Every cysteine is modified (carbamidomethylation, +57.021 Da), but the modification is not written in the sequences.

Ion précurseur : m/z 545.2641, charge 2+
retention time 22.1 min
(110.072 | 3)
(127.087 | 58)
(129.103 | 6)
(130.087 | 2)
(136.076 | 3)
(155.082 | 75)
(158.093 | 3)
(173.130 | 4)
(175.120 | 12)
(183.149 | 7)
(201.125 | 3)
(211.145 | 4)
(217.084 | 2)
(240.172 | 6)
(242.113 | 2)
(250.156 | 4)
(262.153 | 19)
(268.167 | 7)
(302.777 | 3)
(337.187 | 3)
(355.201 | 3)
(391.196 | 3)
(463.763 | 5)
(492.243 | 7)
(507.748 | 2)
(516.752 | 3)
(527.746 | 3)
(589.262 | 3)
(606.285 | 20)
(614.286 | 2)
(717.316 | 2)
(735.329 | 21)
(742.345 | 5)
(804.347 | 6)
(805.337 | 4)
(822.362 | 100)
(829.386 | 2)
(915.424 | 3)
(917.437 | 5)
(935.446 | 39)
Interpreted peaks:
175.120 y1+ +R
262.153 y2+ +S
391.196 y3+ +E
492.243 y4+ +T
606.285 y5+ +N
735.329 y6+ +E
822.362 y7+ +S
935.446 y8+ +L
516.752 y9++ +P
155.082 b2+ +GP
268.167 b3+ +L
355.201 b4+ +S
158.093 y1-NH3+
589.262 y5-NH3+
717.316 y6-H2O+
804.347 y7-H2O+
805.337 y7-NH3+
917.437 y8-H2O+
507.748 y9-H2O++
250.156 b3-H2O+
337.187 b4-H2O+
127.087 a2+
240.172 a3+
173.130 internal LS-CO
183.149 internal PL-CO
201.125 internal LS
211.145 internal PL
217.084 internal SE
Likeliest peptide: GPLSENTESR
Chance of being right: 99%
Modified residues: none | Monoisotopic mass: 1088.5098 Da | Precursor mass error: +3.5 ppm | Bonds covered: 9 of 9 | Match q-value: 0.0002 | Protein: Small ribosomal subunit protein uS9m (Mrps9, A6INQ7) | Protein positions: 177-186 | Species: Rattus norvegicus | Observed mass: 1088.514 Da

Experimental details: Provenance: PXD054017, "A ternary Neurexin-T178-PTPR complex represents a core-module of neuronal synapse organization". The study covers Mus musculus and Rattus norvegicus. The proteins underwent trypsin digestion. Fragmentation | HCD.